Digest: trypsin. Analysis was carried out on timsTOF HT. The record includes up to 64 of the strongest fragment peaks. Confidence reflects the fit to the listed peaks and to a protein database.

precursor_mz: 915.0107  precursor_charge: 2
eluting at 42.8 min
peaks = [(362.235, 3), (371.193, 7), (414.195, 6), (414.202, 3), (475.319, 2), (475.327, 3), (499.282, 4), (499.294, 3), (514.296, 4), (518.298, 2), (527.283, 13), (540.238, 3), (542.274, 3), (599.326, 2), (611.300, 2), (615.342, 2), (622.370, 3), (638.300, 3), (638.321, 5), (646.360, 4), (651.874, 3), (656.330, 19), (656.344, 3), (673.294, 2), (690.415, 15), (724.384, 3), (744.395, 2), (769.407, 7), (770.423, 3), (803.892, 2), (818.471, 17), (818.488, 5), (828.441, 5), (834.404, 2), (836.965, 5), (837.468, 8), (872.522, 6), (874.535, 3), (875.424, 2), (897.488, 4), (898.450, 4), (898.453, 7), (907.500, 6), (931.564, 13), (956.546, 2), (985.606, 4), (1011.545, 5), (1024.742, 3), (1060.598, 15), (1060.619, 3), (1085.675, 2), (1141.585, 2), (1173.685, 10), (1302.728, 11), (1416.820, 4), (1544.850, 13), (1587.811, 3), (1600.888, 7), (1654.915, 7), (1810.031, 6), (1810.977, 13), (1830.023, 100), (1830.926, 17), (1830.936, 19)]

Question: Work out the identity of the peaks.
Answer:
y3: 362.235
y4: 475.327
y6: 690.415
y7: 818.471
y8: 931.564
y9: 1060.598
y10: 1173.685
y11: 1302.728
y11++: 651.874
y13: 1544.850
y14++: 836.965
b4: 414.195
b5: 527.283
b6: 656.330
b7: 769.407
b8: 898.453
b9: 1011.545
y14-H2O: 1654.915
y14-NH3++: 828.441
b6-H2O: 638.321
int QEL: 371.193
y14++ isotope: 837.468

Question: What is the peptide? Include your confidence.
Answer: GVQELEIELQSQLSKK (high, 99%)

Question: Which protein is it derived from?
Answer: Keratin, type I cytoskeletal 9 (KRT9, P35527, Homo sapiens), residues 376 to 391.

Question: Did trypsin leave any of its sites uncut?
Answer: 1 missed: after K15.

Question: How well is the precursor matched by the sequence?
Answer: The computed m/z is 915.0044; the error is therefore +6.9 ppm.

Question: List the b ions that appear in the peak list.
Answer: b4, b5, b6, b7, b8 and b9.